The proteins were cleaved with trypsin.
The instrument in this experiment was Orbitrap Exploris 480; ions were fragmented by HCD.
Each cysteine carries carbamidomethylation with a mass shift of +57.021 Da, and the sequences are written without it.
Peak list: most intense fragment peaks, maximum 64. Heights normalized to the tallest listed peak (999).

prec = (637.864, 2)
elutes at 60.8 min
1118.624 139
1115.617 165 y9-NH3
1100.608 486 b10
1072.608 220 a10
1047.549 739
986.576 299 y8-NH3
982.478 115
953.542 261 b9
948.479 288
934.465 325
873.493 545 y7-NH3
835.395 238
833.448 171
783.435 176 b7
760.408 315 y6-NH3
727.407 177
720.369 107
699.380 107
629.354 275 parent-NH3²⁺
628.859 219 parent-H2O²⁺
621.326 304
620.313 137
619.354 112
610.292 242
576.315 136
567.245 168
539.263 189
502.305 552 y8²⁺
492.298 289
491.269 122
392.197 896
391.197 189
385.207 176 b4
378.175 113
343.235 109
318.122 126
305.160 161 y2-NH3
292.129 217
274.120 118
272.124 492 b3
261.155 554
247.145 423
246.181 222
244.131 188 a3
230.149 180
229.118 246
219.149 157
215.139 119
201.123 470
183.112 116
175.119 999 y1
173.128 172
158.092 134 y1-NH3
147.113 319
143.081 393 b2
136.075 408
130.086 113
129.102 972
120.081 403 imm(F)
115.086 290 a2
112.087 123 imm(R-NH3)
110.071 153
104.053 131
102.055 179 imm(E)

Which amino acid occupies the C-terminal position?
Arginine (R)

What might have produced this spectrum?
AAEIIREGLFR
Match probability: 99%
Likely co-fragmented peptide: EVVDGTVIAMNK (2+, m/z 638.33): y1 147.11, b2 229.12, y2 261.16, y3 392.20, y5 576.32, y8 833.45, y9 948.48, y10 1047.55